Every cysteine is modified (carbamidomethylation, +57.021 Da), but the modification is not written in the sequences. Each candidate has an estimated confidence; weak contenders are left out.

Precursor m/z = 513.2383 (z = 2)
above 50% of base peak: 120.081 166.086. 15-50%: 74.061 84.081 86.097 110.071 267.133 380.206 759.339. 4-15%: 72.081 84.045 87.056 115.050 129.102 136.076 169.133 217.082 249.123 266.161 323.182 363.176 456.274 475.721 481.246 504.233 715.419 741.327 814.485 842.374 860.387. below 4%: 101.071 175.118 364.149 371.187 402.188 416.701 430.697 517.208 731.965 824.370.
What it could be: {"K[GG]HTYDTF": 0.95}
Mods: a diglycine remnant of ubiquitin on K1
Elemental formula: C46H64N12O15
Mass error: +0.6 ppm
Explained intensity: 70%
Bonds covered: 4 of 6
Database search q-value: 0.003
Organism: Mus musculus
Residues the ladder does not order: K1-H2, Y4-D5
Fragment matches: [(74.061, "imm(T)"), (110.071, "imm(H)"), (120.081, "imm(F)"), (136.076, "imm(Y)"), (166.086, "y1"), (217.082, "internal-DT"), (249.123, "y2-18"), (267.133, "y2"), (363.176, "b2-17"), (364.149, "y3-18"), (380.206, "b2"), (430.697, "b6^2+"), (481.246, "b3"), (504.233, "precursor-18^2+"), (741.327, "b5-18"), (759.339, "b5"), (842.374, "b6-18"), (860.387, "b6")]

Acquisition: This one is from Mus musculus. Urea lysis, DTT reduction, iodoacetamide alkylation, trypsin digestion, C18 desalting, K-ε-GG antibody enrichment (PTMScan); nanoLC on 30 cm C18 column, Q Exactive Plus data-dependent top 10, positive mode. Protein cleavage by trypsin. The data were collected using HCD fragmentation.